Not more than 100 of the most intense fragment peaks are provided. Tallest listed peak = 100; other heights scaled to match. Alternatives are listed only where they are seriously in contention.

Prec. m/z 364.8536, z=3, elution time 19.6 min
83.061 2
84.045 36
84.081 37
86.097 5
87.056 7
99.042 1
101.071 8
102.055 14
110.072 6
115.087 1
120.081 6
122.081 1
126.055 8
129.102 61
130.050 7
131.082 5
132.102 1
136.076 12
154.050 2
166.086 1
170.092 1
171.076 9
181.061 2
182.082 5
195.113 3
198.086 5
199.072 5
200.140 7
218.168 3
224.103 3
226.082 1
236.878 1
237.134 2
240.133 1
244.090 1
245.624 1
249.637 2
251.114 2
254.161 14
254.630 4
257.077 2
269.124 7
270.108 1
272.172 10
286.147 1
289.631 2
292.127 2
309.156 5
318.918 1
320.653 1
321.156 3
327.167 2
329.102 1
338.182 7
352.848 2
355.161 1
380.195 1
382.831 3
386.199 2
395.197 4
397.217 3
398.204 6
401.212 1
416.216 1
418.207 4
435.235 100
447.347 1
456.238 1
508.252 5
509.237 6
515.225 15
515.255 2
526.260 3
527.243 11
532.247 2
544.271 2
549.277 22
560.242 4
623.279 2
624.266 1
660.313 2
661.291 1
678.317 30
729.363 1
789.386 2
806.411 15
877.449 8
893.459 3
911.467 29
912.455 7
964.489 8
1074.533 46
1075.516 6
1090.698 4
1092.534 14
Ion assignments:
- 182.082: y1
- 338.182: y2
- 435.235: y3
- 549.277: y4
- 678.317: y5
- 806.411: y6
- 877.449: y7
- 964.489: y8
- 544.271: b5
- 911.467: b8
- 456.238: b8^2
- 321.156: y2-NH3
- 418.207: y3-NH3
- 532.247: y4-NH3
- 660.313: y5-H2O
- 661.291: y5-NH3
- 789.386: y6-NH3
- 395.197: y6-NH3^2
- 198.086: b2-H2O
- 199.072: b2-NH3
- 269.124: b3-H2O
- 270.108: b3-NH3
- 397.217: b4-H2O
- 398.204: b4-NH3
- 526.260: b5-H2O
- 527.243: b5-NH3
- 320.653: b6-H2O^2
- 893.459: b8-H2O
- 101.071: a1
- 1092.534: precursor
- 200.140: internal-AK
- 254.161: internal-PR
- 416.216: internal-SAKE
- 84.045: imm E-H2O
- 84.081: imm K-NH3
- 87.056: imm N
- 102.055: imm E
- 136.076: imm Y
What it could be:
1) QSAKENPRY, 0.99
Modifications: none; Theoretical neutral mass: 1091.5360 Da; Precursor mass error: +2.7 ppm; Matched intensity: 61%; Cleavages seen: 8 of 8; Source protein: Partitioning defective 3 homolog (PARD3, Q8TEW0); Protein's organism: Homo sapiens; Precursor neutral mass: 1091.539 Da; Order not fixed by the main ion series: none

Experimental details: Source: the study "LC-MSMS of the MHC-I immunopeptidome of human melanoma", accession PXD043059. The sample was sourced from Homo sapiens. Sample conditions: extract: MHC class I immunoprecipitated peptides. The analysis was done without digesting the sample with a protease. Tandem mass spectra were obtained on orbitrap.